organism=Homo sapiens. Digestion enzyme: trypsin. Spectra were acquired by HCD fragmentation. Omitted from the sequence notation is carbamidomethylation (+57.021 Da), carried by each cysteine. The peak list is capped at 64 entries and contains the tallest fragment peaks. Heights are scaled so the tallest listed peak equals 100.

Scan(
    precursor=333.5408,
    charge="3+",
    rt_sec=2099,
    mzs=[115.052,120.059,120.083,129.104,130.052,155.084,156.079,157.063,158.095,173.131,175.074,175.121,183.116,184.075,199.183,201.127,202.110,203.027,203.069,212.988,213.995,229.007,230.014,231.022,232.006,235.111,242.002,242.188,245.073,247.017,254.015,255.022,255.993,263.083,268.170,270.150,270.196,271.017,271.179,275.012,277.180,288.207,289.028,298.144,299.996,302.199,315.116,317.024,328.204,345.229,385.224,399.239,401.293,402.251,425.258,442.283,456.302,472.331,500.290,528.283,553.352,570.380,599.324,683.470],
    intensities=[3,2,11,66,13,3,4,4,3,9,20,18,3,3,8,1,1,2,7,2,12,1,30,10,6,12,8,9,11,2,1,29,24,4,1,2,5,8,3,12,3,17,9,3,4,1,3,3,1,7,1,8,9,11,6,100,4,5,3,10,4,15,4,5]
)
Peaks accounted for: 175.12 -> y1 | 288.21 -> y2 | 345.23 -> y3 | 442.28 -> y4 | 570.38 -> y5 | 683.47 -> y6 | 203.07 -> b2 | 158.10 -> y1-17 | 270.20 -> y2-18 | 271.18 -> y2-17 | 328.20 -> y3-17 | 425.26 -> y4-17 | 553.35 -> y5-17 | 277.18 -> y5-17(2+) | 298.14 -> b3-18 | 175.07 -> a2 | 268.17 -> int(PGL)
Match: DSLLKPGLR
Estimated confidence: firm
Modified residues: none; Elemental formula: C44H79N13O13; Mass error: +8.5 ppm; Protein's organism: Homo sapiens; Measured neutral mass: 997.601 Da; Order taken from the database: D1-S2